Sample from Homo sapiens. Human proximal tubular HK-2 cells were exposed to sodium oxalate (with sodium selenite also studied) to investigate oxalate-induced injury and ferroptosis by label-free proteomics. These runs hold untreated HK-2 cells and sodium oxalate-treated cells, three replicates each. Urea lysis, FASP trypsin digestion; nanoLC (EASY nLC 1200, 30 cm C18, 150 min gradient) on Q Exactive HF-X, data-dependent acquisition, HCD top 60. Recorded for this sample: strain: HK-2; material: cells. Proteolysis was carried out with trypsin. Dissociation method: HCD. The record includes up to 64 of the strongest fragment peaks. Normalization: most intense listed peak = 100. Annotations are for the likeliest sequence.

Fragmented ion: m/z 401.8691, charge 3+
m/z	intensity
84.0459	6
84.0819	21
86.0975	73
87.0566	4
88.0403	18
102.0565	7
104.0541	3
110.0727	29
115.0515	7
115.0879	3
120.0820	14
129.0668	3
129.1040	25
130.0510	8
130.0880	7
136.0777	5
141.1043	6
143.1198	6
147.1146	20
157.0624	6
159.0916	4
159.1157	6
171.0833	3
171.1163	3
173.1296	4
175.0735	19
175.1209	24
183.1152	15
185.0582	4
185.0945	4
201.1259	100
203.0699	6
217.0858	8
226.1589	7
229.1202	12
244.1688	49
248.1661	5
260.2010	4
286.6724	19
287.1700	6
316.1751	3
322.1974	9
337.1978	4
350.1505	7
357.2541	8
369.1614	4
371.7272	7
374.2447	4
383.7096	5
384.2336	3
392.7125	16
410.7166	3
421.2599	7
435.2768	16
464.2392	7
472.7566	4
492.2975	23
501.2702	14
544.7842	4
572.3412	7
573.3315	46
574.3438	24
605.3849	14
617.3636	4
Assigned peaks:
* 86.10 = imm. L/I
* 88.04 = a1
* 110.07 = imm. H
* 120.08 = imm. F
* 175.07 = a2
* 175.12 = y1
* 185.06 = b2-H2O
* 203.07 = b2
* 371.73 = y6(2+)
* 421.26 = y3
* 464.24 = y8-NH3(2+)
* 472.76 = y8(2+)
* 492.30 = y4
* 501.27 = y9(2+)
* 544.78 = y10(2+)
* 605.38 = y5
Rank 1: DSGSDHLAFVR
Conf.: 0.99
Formula: C51H78N16O18; Precursor error: +14.5 ppm; Intensity explained: 33%; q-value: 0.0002; Species: Homo sapiens; Neutral mass: 1202.585 Da; Specificity: one end was not made by the enzyme; Order not shown by the fragments: S4-D5, F9-V10